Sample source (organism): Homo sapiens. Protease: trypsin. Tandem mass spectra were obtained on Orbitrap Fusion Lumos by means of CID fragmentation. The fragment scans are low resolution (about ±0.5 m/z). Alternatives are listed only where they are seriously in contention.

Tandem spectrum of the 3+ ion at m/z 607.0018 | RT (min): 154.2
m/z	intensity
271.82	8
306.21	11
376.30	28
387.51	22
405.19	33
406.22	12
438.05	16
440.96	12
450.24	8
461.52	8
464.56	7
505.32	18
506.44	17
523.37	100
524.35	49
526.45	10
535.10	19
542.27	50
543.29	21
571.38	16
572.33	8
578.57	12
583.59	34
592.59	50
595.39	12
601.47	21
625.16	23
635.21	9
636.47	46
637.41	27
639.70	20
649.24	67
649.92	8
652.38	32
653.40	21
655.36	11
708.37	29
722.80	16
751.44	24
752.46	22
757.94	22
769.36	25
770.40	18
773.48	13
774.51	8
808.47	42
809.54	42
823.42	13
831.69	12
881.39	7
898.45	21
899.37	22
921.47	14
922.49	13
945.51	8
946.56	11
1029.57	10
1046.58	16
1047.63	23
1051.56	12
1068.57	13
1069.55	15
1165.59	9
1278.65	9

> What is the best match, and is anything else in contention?
(tmt)-FQFVGIENIHVMR (0.99)

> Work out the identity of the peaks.
y2 306.21, y3 405.19, y4 542.27, y4^2 271.82, y5 655.36, y6 769.36, y7 898.45, y9 1068.57, y9^2 535.10, b2 505.32, b3 652.38, b4 751.44, b5 808.47, b6 921.47, b6^2 461.52, b9^2 639.70, b10^2 708.37, b12^2 823.42, y7-NH3 881.39, y9-NH3 1051.56, y3+i 406.22, y4+i 543.29